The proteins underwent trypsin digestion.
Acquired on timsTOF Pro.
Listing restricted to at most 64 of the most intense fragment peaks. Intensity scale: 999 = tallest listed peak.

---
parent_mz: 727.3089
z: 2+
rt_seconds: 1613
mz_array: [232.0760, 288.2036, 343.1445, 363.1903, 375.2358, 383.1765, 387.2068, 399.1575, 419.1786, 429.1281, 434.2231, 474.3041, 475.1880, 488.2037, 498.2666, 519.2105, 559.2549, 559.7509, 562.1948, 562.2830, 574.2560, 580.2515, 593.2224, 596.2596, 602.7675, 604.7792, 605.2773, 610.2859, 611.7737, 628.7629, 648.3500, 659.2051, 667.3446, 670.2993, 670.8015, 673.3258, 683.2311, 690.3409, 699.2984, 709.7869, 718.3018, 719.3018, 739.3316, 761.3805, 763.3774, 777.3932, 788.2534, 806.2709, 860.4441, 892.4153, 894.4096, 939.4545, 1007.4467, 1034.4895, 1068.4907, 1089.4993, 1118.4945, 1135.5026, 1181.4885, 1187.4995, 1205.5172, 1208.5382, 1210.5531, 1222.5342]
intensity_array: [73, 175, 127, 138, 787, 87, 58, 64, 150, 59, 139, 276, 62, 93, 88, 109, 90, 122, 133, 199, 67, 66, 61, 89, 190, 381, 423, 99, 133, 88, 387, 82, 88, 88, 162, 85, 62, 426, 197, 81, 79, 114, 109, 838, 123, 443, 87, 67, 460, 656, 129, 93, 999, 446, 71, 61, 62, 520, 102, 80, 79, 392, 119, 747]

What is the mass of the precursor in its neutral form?
1452.603 Da, the result of (m/z minus 1.00728) times 2.

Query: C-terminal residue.
Arginine, symbol R.

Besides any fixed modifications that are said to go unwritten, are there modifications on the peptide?
Yes - propionamide on C2 and propionamide on C8.

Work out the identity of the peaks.
y8 1007.4467; y3 375.2358; y10 1222.5342; y7 892.4153; y9 1135.5026; y6 777.3932; y5 648.3500; y4 474.3041; y10-H2O^2 602.7675; y2 288.2036; b5 562.1948; y10^2 611.7737; y9-H2O^2 559.2549; b7-H2O 788.2534; b6-H2O 659.2051; y10-NH3 1205.5172; prec-H2O^2 718.3018; b2 232.0760; b7 806.2709

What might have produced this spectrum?
GC(pam)SQDDEC(pam)VSLR
Probability: 99%